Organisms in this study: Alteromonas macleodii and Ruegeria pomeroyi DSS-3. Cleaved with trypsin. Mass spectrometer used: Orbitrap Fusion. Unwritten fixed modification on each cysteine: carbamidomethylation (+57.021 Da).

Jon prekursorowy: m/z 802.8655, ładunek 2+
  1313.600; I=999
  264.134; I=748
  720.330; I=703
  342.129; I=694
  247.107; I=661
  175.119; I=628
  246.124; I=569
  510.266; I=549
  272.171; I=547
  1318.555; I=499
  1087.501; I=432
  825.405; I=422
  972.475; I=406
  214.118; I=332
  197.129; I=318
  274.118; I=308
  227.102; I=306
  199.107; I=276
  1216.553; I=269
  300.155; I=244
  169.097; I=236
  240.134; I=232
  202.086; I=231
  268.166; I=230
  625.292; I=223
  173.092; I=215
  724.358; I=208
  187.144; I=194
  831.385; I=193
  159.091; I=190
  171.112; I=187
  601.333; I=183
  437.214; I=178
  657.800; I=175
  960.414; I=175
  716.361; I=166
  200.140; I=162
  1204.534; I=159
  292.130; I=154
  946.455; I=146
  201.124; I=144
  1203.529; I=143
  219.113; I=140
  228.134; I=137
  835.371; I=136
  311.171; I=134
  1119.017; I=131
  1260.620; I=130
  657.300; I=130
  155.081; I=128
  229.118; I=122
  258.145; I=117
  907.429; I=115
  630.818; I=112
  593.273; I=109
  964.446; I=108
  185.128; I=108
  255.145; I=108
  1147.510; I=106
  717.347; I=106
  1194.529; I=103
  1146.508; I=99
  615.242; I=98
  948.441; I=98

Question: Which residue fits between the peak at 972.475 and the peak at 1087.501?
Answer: The two peaks differ by 115.026; this matches aspartate (D), residue mass 115.027.

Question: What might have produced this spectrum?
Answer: QYPEDFTVDATYR, 0.99

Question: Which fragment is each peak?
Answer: 175.12 is y1 | 264.13 is a2 | 274.12 is b2-H2O | 292.13 is b2 | 342.13 is internal PED | 510.27 is y4 | 615.24 is b5-H2O | 625.29 is y5 | 657.30 is y11(2+) | 657.80 is y11(2+)+i | 724.36 is y6 | 825.41 is y7 | 972.48 is y8 | 1087.50 is y9 | 1216.55 is y10 | 1313.60 is y11

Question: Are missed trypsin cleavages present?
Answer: Missed sites: 0.

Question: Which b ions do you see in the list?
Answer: b2.

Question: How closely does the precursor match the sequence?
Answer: m/z calculated: 802.8650. Resulting error: +0.6 ppm.

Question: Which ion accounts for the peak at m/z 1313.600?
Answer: At m/z 1313.600: y11, corresponding to the last 11 residues (PEDFTVDATYR), charge 1+.